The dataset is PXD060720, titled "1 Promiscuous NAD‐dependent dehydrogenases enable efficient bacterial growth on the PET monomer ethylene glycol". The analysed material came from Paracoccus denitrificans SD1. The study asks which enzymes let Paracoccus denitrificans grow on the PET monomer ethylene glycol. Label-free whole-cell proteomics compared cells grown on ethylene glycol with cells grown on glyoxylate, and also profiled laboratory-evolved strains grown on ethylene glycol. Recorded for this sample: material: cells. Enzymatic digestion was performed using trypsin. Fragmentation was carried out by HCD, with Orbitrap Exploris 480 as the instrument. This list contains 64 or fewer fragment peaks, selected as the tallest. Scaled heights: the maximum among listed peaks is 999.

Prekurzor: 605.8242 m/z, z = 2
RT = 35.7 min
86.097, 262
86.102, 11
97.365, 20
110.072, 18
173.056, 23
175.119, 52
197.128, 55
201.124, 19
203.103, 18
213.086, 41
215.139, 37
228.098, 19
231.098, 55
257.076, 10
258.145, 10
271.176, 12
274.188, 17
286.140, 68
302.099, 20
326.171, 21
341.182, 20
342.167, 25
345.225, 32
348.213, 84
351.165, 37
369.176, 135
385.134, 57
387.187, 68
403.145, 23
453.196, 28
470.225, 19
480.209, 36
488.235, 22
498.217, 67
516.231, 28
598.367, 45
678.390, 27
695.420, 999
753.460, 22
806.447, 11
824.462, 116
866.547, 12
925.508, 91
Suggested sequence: GDLTEPGPVAVR
Match confidence: very strong
Modifications: none | Molecular formula: C52H87N15O18 | Monoisotopic mass: 1209.6354 Da | Precursor mass error: -1.2 ppm | Bonds covered: 8 of 11 | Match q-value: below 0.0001 | Neutral mass: 1209.634 Da
Fragment assignments: {"86.097": "Imm-L/I", "173.056": "b(2)", "175.119": "y(1)", "197.128": "internal PV", "203.103": "internal TE-CO", "213.086": "internal TE-H2O", "215.139": "internal LT", "231.098": "internal TE", "258.145": "a(3)", "274.188": "y(2)", "286.140": "b(3)", "345.225": "y(3)", "348.213": "y(7)++", "369.176": "b(4)-H2O", "387.187": "b(4)", "488.235": "a(5)", "498.217": "b(5)-H2O", "516.231": "b(5)", "598.367": "y(6)", "678.390": "y(7)-NH3", "695.420": "y(7)", "806.447": "y(8)-H2O", "824.462": "y(8)", "925.508": "y(9)"}